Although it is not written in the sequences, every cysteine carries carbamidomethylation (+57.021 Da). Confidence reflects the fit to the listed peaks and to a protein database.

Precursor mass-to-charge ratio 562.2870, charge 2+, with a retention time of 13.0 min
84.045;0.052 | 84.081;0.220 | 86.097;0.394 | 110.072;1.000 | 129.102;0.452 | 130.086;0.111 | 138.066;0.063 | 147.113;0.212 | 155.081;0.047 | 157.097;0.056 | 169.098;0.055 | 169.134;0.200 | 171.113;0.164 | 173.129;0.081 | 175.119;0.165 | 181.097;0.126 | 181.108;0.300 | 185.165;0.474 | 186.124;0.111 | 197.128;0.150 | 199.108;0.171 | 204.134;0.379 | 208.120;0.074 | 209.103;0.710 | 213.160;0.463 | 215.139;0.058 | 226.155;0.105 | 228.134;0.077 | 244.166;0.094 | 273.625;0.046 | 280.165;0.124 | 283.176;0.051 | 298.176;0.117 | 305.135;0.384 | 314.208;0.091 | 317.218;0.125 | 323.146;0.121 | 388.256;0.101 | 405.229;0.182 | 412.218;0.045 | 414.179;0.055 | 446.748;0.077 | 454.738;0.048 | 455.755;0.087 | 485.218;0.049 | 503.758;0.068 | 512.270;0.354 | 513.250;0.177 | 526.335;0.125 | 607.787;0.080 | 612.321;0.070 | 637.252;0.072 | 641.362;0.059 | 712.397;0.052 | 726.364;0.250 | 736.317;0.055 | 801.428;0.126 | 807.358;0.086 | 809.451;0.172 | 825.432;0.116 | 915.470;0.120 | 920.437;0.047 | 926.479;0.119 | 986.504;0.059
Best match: HANPCGVALGK (0.99)
Chemical formula: C47H78N16O14S | Calculated mass: 1122.5604 Da | Error: -0.9 ppm | Bond coverage: 8 of 10 | Order not fixed by the main ion series: P4-G6
Peak labels:
84.045;0.052 <?> | 84.081;0.220 <Imm-K-NH3> | 86.097;0.394 <Imm-L/I> | 110.072;1.000 <Imm-H> | 129.102;0.452 <y_1-H2O> | 130.086;0.111 <y_1-NH3> | 138.066;0.063 <?> | 147.113;0.212 <y_1> | 155.081;0.047 <?> | 157.097;0.056 <int(GV)> | 169.098;0.055 <?> | 169.134;0.200 <?> | 171.113;0.164 <int(VA)> | 173.129;0.081 <?> | 175.119;0.165 <?> | 181.097;0.126 <?> | 181.108;0.300 <a_2> | 185.165;0.474 <?> | 186.124;0.111 <y_2-H2O> | 197.128;0.150 <?> | 199.108;0.171 <?> | 204.134;0.379 <y_2> | 208.120;0.074 <?> | 209.103;0.710 <b_2> | 213.160;0.463 <?> | 215.139;0.058 <?> | 226.155;0.105 <?> | 228.134;0.077 <int(GVA)> | 244.166;0.094 <y_5++> | 273.625;0.046 <?> | 280.165;0.124 <?> | 283.176;0.051 <?> | 298.176;0.117 <?> | 305.135;0.384 <b_3-H2O> | 314.208;0.091 <?> | 317.218;0.125 <y_3> | 323.146;0.121 <b_3> | 388.256;0.101 <y_4> | 405.229;0.182 <?> | 412.218;0.045 <?> | 414.179;0.055 <int(PCGV)> | 446.748;0.077 <?> | 454.738;0.048 <?> | 455.755;0.087 <?> | 485.218;0.049 <int(PCGVA)> | 503.758;0.068 <?> | 512.270;0.354 <?> | 513.250;0.177 <?> | 526.335;0.125 <?> | 607.787;0.080 <?> | 612.321;0.070 <?> | 637.252;0.072 <b_6> | 641.362;0.059 <?> | 712.397;0.052 <?> | 726.364;0.250 <?> | 736.317;0.055 <b_7> | 801.428;0.126 <y_8> | 807.358;0.086 <b_8> | 809.451;0.172 <?> | 825.432;0.116 <?> | 915.470;0.120 <y_9> | 920.437;0.047 <b_9> | 926.479;0.119 <?> | 986.504;0.059 <y_10>
Further peaks fit a co-eluting peptide: VLTPADGPKPK [z=2] - b_2 (213.160), b_3 (314.208), y_5 (526.335), y_6 (641.362), y_7 (712.397), y_8 (809.451)

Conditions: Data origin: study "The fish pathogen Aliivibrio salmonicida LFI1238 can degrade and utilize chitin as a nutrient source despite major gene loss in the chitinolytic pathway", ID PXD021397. Sample: Aliivibrio salmonicida LFI1238. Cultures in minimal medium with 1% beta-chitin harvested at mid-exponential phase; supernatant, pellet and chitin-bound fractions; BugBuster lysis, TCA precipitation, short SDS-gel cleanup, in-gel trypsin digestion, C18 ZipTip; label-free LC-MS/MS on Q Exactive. Sample details: strain: LFI1238; medium: minimal medium with 1% beta-chitin as sole carbon source; time: mid-exponential phase. Enzyme used for proteolysis: trypsin. The peptide ions were fragmented by HCD; the mass spectrometer was Q Exactive.